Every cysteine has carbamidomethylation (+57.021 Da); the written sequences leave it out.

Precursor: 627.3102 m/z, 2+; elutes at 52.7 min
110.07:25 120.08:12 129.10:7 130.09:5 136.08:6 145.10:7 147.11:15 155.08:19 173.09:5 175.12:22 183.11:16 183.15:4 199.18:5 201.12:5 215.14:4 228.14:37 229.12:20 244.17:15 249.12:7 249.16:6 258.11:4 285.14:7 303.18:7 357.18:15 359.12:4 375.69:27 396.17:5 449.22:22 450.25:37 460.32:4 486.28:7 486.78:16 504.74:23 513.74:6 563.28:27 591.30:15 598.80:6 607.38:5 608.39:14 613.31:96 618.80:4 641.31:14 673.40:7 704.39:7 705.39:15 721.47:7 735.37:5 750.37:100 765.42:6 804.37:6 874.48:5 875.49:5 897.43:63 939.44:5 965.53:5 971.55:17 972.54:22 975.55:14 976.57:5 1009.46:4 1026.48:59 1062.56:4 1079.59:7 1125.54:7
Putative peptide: GAVEFHYFQR
Chance of being right: 0.99
Formula: C59H80N16O15
Calculated monoisotopic mass: 1252.5989 Da
Precursor error: +5.5 ppm
Matched intensity: 67%
Backbone bonds with an ion: 9 of 9
From protein: tRNA:m(4)X modification enzyme TRM13 homolog (TRMT13, Q9NUP7)
Species: Homo sapiens
Precursor neutral mass: 1252.606 Da
Order taken from the database: none
Interpreted peaks:
mz,ion
110.07,H immonium
120.08,F immonium
136.08,Y immonium
175.12,y1
201.12,int(VE-CO)
228.14,b3
229.12,int(VE)
285.14,int(FH)
303.18,y2
357.18,b4
375.69,y5 2+
449.22,y6 2+
450.25,y3
504.74,y7-H2O 2+
513.74,y7 2+
563.28,y8 2+
598.80,y9 2+
613.31,y4
641.31,b6
750.37,y5
804.37,b7
897.43,y6
1009.46,y7-NH3
1026.48,y7
1125.54,y8

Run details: The sample analysed here came from Homo sapiens. Peptides were fragmented with HCD.